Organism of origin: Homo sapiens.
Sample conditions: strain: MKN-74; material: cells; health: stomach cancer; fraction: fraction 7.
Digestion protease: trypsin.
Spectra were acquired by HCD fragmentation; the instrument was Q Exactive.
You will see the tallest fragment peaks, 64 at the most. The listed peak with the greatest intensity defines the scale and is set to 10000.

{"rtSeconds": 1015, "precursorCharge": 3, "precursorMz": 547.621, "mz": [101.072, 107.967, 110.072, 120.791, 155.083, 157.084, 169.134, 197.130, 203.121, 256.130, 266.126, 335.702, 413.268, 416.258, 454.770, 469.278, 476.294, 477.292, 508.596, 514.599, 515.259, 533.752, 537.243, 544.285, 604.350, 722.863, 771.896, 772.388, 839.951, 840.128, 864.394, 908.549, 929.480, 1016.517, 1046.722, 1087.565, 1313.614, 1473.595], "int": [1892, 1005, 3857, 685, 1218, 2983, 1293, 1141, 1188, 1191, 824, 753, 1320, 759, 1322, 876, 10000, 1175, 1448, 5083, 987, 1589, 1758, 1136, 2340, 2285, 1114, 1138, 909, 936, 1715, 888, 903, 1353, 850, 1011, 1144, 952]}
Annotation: 476.29 -> y4+, 604.35 -> y5+ +Q, 929.48 -> y8+ +TSH, 1016.52 -> y9+ +S, 1087.57 -> y10+ +A, 544.29 -> y10++, 722.86 -> y14++, 514.60 -> y15+++ +P, 197.13 -> b2+ +VP, 169.13 -> a2+, 155.08 -> internal PG, 256.13 -> internal PGT, 266.13 -> internal HQ, 101.07 -> imm. Q, 110.07 -> imm. H
Hits:
#1 VPGTQAASTSHQPPTR(+6) (90%)
Mods: a heavy SILAC label on R16
Monoisotopic mass: 1639.8374 Da
Explained intensity: 56%
Source protein: NEDD4-binding protein 1 (N4BP1, O75113)